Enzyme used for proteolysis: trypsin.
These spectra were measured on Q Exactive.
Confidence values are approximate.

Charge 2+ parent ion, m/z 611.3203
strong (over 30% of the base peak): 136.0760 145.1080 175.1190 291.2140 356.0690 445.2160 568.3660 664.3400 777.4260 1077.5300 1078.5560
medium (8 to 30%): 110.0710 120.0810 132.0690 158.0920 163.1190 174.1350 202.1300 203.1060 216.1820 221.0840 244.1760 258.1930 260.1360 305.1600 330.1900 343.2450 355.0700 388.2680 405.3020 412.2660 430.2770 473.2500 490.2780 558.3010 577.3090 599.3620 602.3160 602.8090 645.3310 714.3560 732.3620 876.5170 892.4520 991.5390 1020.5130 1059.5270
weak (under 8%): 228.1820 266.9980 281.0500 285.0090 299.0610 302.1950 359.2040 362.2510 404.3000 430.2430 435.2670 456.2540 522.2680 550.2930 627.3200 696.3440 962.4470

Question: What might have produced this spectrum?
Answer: (+144.10)-GQDLSSPAFR (prob. 0.99)

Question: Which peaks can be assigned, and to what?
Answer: 175.1190 = y1 | 445.2160 = b3 | 777.4260 = y7 | 145.1080 = tag ion | 664.3400 = y6 | 473.2500 = y4-NH3 | 892.4520 = y8 | 558.3010 = b4 | 714.3560 = b6-H2O | 490.2780 = y4 | 330.1900 = b2 | 577.3090 = y5 | 1020.5130 = y9 | 158.0920 = y1-NH3 | 202.1300 = b1 | 120.0810 = immonium F | 174.1350 = a1 | 305.1600 = y2-NH3 | 645.3310 = b5 | 602.8090 = p-NH3²⁺ | 732.3620 = b6 | 602.3160 = p-H2O²⁺ | 627.3200 = b5-H2O | 302.1950 = a2